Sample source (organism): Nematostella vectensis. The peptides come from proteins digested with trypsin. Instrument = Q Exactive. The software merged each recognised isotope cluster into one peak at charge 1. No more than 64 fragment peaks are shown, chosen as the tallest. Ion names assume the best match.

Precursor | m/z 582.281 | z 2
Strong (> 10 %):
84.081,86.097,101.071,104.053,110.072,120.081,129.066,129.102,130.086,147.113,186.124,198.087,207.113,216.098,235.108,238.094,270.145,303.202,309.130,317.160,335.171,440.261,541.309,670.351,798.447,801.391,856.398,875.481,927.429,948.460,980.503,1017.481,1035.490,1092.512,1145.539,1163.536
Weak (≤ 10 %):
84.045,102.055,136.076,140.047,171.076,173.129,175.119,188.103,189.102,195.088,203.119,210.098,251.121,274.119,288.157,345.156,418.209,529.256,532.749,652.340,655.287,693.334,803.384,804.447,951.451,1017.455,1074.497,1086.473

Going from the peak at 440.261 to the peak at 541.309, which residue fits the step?
The distance between the peaks is 101.048, which fits the residue mass of threonine (T), 101.048.

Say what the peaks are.
- immonium E-H2O, 84.045
- immonium K-NH3, 84.081
- a(2), 101.071
- immonium E, 102.055
- immonium M, 104.053
- immonium H, 110.072
- immonium F, 120.081
- b(2), 129.066
- y(1)-H2O, 129.102
- y(1)-NH3, 130.086
- y(1), 147.113
- a(3), 188.103
- int HG, 195.088
- b(3)-H2O, 198.087
- int SF-CO, 207.113
- b(3), 216.098
- int SF, 235.108
- y(3), 303.202
- b(4)-H2O, 345.156
- y(4), 440.261
- y(5), 541.309
- y(6)-H2O, 652.340
- y(6), 670.351
- y(7), 801.391
- y(8), 948.460
- y(9)-H2O, 1017.481
- y(9), 1035.490
- y(10)-H2O, 1074.497
- y(10), 1092.512

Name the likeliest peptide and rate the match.
AGSFMETHGVK
Estimated confidence: high, 99%
Runners-up: none

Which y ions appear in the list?
y1, y3, y4, y5, y6, y7, y8, y9 and y10.

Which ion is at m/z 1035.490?
m/z 1035.490 is due to y(9), that is, the last 9 residues (SFMETHGVK), charge 1+.

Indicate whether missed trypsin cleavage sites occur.
None.